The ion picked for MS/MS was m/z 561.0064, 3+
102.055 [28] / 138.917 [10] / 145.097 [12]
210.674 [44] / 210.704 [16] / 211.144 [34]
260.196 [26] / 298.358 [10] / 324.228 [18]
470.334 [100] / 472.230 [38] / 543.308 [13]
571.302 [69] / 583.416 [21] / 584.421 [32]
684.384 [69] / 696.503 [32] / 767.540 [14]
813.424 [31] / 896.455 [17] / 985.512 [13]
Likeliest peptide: RWEVLETAILPLIK
Conf.: 99%
Mass error: -0.0 ppm
Explained intensity: 81%
Protein's organism: Bacillus subtilis
Matched peaks:
102.055 [28] [immonium E] / 138.917 [10] [?] / 145.097 [12] [?]
210.674 [44] [?] / 210.704 [16] [?] / 211.144 [34] [LP internal]
260.196 [26] [y2] / 298.358 [10] [?] / 324.228 [18] [ILP internal]
470.334 [100] [y4] / 472.230 [38] [b3] / 543.308 [13] [a4]
571.302 [69] [b4] / 583.416 [21] [y5] / 584.421 [32] [?]
684.384 [69] [b5] / 696.503 [32] [y6] / 767.540 [14] [y7]
813.424 [31] [b6] / 896.455 [17] [b7-H2O] / 985.512 [13] [b8]

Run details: Source species: Bacillus subtilis subsp. subtilis str. 168. The sample: strain: 168. Proteolysis: trypsin. MS used: Q Exactive.